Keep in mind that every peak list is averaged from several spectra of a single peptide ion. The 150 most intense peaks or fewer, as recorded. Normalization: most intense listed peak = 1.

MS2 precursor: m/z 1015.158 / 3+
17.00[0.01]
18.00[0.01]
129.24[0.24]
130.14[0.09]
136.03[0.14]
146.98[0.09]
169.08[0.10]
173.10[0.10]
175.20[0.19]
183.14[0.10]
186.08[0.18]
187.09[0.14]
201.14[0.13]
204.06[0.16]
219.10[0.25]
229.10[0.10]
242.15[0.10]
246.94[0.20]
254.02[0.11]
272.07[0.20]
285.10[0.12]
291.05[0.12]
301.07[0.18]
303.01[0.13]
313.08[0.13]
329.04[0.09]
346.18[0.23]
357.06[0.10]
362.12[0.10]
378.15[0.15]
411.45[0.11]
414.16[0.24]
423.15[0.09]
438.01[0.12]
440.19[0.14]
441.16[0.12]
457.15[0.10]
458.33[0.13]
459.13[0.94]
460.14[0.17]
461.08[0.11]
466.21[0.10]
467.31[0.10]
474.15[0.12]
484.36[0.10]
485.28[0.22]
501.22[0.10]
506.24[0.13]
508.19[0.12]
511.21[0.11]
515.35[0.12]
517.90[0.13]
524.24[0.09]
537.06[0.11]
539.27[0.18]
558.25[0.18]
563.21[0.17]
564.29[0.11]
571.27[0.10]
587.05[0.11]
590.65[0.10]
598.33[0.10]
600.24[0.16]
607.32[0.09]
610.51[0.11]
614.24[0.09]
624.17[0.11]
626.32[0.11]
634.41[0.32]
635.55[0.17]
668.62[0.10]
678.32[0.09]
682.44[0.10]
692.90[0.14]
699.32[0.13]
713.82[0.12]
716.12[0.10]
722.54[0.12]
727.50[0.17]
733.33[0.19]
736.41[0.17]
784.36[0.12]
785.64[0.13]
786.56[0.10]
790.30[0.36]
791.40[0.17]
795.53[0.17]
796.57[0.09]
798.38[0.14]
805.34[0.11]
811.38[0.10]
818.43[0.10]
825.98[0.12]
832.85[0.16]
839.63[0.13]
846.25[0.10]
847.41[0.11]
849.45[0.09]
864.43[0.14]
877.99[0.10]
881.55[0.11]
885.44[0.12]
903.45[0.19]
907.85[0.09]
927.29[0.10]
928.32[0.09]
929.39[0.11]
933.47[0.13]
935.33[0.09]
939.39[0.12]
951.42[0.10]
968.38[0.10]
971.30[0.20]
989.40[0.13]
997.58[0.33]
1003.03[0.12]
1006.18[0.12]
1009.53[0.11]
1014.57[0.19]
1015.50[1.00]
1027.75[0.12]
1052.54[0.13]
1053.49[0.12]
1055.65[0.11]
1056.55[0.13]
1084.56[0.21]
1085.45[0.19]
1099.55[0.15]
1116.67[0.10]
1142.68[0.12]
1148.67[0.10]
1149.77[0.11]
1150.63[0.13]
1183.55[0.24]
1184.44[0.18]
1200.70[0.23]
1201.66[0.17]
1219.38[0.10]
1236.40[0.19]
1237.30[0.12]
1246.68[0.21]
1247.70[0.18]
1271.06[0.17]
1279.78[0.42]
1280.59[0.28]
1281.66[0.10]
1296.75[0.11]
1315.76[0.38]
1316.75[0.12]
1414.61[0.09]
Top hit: LDGQASATTSGLEN[+0.9840]GHQEPFVIGVAGGASSGK (80%) / LDGQASATTSGLENGHQ[+0.9840]EPFVIGVAGGASSGK (15%)
Same sequence; the site is what is uncertain.
Peak assignments for the first candidate:
146.98  y1
204.06  y2
291.05  y3
378.15  y4
506.24  y6
563.21  y7
634.41  y8
733.33  y9
790.30  y10
903.45  y11
1246.68  y14
849.45  y18++
1056.55  y22++
1150.63  y24++
1279.78  y27++
1315.76  y28++
229.10  b2
414.16  b4
485.28  b5
989.40  b11
186.08  y2-H2O
885.44  y11-H2O
635.55  y8 isotope
791.40  y10 isotope
1247.70  y14 isotope

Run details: The sample was taken from Zea mays. Fragmented using HCD. Fragment tolerance: 0.5 m/z.